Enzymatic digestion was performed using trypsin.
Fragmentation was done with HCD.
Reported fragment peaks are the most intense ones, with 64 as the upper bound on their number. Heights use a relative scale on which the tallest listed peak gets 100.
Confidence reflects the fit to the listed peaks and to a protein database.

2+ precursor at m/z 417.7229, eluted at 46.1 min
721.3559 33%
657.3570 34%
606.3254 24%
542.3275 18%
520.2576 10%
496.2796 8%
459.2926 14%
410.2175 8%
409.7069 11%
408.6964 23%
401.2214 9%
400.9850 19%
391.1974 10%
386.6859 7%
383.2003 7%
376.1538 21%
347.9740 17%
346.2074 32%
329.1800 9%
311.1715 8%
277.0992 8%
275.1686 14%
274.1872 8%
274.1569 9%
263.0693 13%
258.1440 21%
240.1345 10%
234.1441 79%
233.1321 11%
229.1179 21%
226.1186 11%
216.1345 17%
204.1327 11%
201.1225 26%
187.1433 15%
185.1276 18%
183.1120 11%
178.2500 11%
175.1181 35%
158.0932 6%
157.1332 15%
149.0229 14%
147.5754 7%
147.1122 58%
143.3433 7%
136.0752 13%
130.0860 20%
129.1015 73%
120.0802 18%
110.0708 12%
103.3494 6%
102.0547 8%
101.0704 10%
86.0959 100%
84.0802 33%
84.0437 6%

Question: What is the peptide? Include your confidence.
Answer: {"LDM[Oxidation]IAQK": "confident, 99%"}

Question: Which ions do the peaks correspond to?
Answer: y1 147.1122; y2 275.1686; y3 346.2074; y4 459.2926; y5 606.3254; y6 721.3559; b2 229.1179; b3 376.1538; y1-H2O 129.1015; y1-NH3 130.0860; y2-NH3 258.1440; y3-NH3 329.1800; y5-CH4SO 542.3275; y6-CH4SO 657.3570; a2 201.1225; Imm-Q-NH3 84.0437; Imm-K-NH3 84.0802; Imm-L/I 86.0959; Imm-Q 101.0704

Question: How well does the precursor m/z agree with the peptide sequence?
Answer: Using the theoretical m/z of 417.7231, one obtains an error of -0.5 ppm.